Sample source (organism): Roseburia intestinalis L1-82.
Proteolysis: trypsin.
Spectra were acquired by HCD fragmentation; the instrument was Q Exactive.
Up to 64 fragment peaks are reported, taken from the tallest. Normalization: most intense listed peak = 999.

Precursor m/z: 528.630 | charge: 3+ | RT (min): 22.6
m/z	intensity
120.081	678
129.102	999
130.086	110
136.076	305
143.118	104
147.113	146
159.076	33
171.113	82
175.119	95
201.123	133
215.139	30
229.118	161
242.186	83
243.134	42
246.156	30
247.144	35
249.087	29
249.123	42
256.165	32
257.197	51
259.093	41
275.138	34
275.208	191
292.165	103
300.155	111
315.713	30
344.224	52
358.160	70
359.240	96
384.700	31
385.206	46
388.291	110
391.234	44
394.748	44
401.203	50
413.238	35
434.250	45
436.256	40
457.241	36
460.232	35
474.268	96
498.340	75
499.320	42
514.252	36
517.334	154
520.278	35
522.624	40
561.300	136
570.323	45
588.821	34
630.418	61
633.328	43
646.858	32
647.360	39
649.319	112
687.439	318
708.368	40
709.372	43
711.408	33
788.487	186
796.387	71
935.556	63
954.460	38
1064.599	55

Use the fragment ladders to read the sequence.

Precursor at m/z 528.630 and 3+, hence neutral mass 1582.868 Da.

Beginning at water plus a proton (19.018), read the y ions from the C-terminus:
y1 147.113: +128.095 = K
y2 275.208: +128.095 = K
y3 388.291: +113.083 = L/I
y4 517.334: +129.043 = E
y5 630.418: +113.084 = L/I
y6 687.439: +57.021 = G
y7 788.487: +101.048 = T
y8 935.556: +147.069 = F
y9 1064.599: +129.043 = E
Gap from the last y ion to MH+: 519.28 = a gap (residues unknown)

b ions: N-terminus first, starting mass one proton (1.007):
b2 292.165: +291.158 = possibly K + Y (order not shown)
b3 391.234: +99.069 = V
b4 520.278: +129.044 = E
b5 649.319: +129.041 = E
b6 796.387: +147.068 = F
b8 954.460: +158.073 = possibly A + S, or G + T (order not shown)

Together the steps give {291.158}VEEFTGLELKK, with each open stretch written as its mass. L = Leu or Ile.

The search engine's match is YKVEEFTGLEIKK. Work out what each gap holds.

YK weighs 291.158, for the gap of 291.158.
Peptide mass: 1582.861 Da (calculated).

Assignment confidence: 99%
Annotated peaks: 120.081 [immonium F]; 129.102 [y1-H2O]; 130.086 [y1-NH3]; 136.076 [immonium Y]; 143.118 [internal GL-CO]; 147.113 [y1]; 159.076 [internal TG]; 171.113 [internal GL]; 201.123 [internal VE-CO]; 215.139 [internal LE-CO]; 229.118 [internal VE]; 242.186 [internal IK]; 243.134 [internal LE]; 249.123 [internal FT]; 257.197 [y2-H2O]; 259.093 [internal EE]; 275.138 [b2-NH3]; 275.208 [y2]; 292.165 [b2]; 300.155 [internal GLE]; 315.713 [y5^2]; 344.224 [y6^2]; 358.160 [internal VEE]; 388.291 [y3]; 391.234 [b3]; 394.748 [y7^2]; 401.203 [internal TGLE]; 413.238 [internal GLEI]; 499.320 [y4-H2O]; 517.334 [y4]; 520.278 [b4]; 522.624 [p-H2O^3]; 630.418 [y5]; 646.858 [y11^2]; 647.360 [y11^2 M+1]; 649.319 [b5]; 687.439 [y6]; 788.487 [y7]; 796.387 [b6]; 935.556 [y8]; 954.460 [b8]; 1064.599 [y9]
Probable co-eluting peptide: KAAEGLTSNFSDIAR, 3+, precursor 527.27. Ions: 175.119 [y1]; 246.156 [y2]; 359.240 [y3]; 457.241 [b5]; 474.268 [y4]; 561.300 [y5]; 570.323 [b6]; 708.368 [y6]